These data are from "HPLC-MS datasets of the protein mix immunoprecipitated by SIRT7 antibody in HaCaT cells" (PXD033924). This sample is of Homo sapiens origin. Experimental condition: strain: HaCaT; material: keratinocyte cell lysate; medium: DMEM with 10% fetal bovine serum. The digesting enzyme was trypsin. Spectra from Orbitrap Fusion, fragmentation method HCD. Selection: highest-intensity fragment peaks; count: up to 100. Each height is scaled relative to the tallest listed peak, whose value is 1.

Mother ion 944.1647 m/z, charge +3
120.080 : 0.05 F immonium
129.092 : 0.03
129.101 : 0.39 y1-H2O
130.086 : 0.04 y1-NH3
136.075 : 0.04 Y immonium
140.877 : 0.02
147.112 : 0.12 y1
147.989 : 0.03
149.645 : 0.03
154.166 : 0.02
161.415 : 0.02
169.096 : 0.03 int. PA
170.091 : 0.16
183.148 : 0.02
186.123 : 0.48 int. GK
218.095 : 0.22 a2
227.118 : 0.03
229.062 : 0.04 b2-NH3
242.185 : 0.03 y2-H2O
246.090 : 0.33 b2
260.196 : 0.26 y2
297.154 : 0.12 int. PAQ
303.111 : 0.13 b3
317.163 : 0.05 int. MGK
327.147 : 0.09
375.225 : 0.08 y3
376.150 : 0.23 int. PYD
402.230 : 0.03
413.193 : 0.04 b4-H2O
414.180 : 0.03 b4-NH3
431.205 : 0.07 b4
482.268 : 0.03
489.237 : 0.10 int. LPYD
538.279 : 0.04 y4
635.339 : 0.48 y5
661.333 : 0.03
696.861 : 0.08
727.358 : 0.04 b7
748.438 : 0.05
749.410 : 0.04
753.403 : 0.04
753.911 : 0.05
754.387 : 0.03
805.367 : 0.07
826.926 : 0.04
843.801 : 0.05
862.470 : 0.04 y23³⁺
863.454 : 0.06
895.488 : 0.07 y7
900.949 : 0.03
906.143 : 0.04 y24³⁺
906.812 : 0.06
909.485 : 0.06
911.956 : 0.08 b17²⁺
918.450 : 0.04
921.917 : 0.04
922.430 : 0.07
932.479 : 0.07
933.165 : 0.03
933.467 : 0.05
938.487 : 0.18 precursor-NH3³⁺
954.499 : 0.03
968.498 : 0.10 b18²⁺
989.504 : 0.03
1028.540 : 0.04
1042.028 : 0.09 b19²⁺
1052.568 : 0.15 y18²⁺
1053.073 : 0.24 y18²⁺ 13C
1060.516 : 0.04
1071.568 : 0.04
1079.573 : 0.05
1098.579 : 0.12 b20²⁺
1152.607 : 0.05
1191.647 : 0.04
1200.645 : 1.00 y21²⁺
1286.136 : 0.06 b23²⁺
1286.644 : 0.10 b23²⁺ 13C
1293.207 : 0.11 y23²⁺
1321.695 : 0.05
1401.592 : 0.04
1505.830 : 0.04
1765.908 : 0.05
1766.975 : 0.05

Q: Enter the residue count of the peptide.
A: Length: 25 residues.

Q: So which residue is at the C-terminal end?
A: The residue is lysine (K).

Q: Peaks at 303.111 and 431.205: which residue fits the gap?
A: It works out to 128.094, which fits lysine (K) (residue mass 128.095).

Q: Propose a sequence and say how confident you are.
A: NMGKPAQPALSREELEALFLPYDLK
Posterior probability: 99%